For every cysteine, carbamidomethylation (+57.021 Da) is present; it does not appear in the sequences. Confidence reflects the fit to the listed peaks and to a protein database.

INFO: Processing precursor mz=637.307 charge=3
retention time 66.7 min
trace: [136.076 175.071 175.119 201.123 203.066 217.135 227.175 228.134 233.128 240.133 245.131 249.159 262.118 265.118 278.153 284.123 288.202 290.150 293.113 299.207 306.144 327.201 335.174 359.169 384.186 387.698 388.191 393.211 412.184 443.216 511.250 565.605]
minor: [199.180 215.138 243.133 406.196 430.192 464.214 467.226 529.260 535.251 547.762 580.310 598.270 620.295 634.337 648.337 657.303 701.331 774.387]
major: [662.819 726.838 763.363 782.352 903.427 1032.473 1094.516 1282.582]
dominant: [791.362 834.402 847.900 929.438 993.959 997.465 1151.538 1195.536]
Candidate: DSVGAVVMGPYADLAEGMK
Estimated confidence: 0.99
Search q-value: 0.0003
Identified fragments: 1151.538: y11, 997.465: y9, 834.402: y8, 1282.582: y12, 1094.516: y10, 763.363: y7, 535.251: y5, 547.762: y10++, 648.337: y6, 430.192: b5, 529.260: b6, 464.214: y4, 511.250: b6-H2O, 136.076: Y immonium, 228.134: int. VGA, 335.174: y3, 327.201: int. VGAV, 284.123: b3-H2O, 412.184: b5-H2O, 203.066: b2, 278.153: y2, 175.071: a2

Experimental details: Protease for the digest: trypsin. The instrument used was Q Exactive.